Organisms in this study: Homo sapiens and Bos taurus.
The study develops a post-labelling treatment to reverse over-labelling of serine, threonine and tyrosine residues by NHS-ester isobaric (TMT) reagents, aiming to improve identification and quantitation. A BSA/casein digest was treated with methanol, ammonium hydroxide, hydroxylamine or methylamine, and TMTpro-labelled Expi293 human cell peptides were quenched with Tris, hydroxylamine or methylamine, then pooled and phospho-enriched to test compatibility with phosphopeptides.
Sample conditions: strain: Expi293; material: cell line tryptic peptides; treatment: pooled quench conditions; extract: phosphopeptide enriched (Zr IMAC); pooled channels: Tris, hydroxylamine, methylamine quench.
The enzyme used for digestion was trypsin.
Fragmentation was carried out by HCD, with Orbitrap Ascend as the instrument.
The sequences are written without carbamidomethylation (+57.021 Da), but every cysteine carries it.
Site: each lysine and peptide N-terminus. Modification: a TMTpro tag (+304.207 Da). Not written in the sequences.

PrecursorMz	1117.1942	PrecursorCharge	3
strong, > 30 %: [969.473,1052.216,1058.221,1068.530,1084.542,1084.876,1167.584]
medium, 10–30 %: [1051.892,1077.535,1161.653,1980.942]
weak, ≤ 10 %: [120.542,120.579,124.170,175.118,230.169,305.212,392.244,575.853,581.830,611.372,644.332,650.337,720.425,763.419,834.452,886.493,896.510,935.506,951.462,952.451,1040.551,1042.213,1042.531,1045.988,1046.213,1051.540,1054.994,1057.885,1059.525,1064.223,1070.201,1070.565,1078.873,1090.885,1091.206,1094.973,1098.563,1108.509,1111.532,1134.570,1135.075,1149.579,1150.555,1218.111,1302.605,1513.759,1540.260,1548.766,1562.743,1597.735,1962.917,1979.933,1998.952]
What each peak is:
175.12: y1 +R
896.51: y8
1161.65: y11 +PPA
1051.54: y20(2+)
392.24: b1 +S
720.43: b4 +ATR
1094.97: b17(2+)
1042.53: y20-H2O(2+)
1134.57: y22-H3PO4(2+)
886.49: b6-H3PO4
1150.56: b8-H3PO4
1045.99: b17-H3PO4(2+)
1084.54: precursor-H3PO4(3+)
1111.53: precursor-NH3(3+)
305.21: tag ion
1084.88: precursor-H3PO4(3+) M+1
1135.08: y22-H3PO4(2+) M+1
Hits:
#1 SATRPS(ph)PS(ph)PERSSTGPEPPAPTPLLAER	65%
#2 SATRPS(ph)PSPERSS(ph)TGPEPPAPTPLLAER	10%
#3 SATRPS(ph)PSPERS(ph)STGPEPPAPTPLLAER	10%
Measured neutral mass: 3348.561 Da